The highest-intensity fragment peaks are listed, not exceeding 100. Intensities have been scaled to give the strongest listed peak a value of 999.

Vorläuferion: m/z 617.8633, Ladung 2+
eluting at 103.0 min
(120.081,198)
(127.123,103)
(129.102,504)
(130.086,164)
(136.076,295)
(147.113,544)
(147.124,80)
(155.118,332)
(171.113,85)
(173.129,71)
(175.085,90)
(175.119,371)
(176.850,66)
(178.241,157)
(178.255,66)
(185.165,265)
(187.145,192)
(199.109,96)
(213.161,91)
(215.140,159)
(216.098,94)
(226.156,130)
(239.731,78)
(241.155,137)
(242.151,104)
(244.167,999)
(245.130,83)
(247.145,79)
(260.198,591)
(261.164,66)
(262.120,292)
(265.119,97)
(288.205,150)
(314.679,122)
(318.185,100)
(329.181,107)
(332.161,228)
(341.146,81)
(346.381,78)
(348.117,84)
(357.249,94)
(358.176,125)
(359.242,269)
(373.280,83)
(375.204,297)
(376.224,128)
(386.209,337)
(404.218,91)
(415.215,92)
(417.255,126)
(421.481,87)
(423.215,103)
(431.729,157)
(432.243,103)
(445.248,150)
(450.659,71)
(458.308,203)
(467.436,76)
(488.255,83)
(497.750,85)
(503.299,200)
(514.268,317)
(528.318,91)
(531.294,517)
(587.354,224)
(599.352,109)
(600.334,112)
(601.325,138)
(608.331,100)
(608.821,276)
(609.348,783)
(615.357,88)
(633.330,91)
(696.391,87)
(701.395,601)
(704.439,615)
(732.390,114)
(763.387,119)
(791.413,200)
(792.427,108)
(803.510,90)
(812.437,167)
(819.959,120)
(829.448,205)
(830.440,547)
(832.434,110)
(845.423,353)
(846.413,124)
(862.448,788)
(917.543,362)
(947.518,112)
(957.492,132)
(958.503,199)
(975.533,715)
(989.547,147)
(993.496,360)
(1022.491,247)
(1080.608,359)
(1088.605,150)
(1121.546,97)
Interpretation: [Delta:H(2)C(2)]-KYNVPYAIIK
Reliability: fairly confident, 90%
Next best: n/a
Mass error: -0.1 ppm
Cleavages seen: 9 of 9
Protein match: Large ribosomal subunit protein eL8 (rpl-7A, Q966C6)
Location: 177-186
Species: Caenorhabditis elegans
Precursor neutral mass: 1233.712 Da
Residues whose order the peaks leave open: none
Explained peaks:
ion	m/z
a1	127.123
y1-H2O	129.102
y1-NH3	130.086
imm Y	136.076
y1	147.113
b1	155.118
y2	260.198
b5^2	314.679
b2	318.185
internal PYA	332.161
y3	373.280
b7-NH3^2	423.215
b7^2	431.729
internal PYAI	445.248
a4	503.299
b4-NH3	514.268
b4	531.294
precursor-NH3^2	609.348
y6	704.439
b6	791.413
y7	803.510
b7-NH3	845.423
b7	862.448
y8	917.543
b8-NH3	958.503
b8	975.533
y9	1080.608
b9	1088.605

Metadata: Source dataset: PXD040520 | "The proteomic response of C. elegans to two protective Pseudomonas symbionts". Sample origin: Caenorhabditis elegans. Recorded for this sample: material: whole body; genotype: wild type; treatment: Escherichia coli OP50 (control); time: 12 h post L4 (young adult); medium: peptone-free medium plates. The protease here was trypsin. How were the spectra acquired? On Orbitrap Fusion Lumos, using HCD.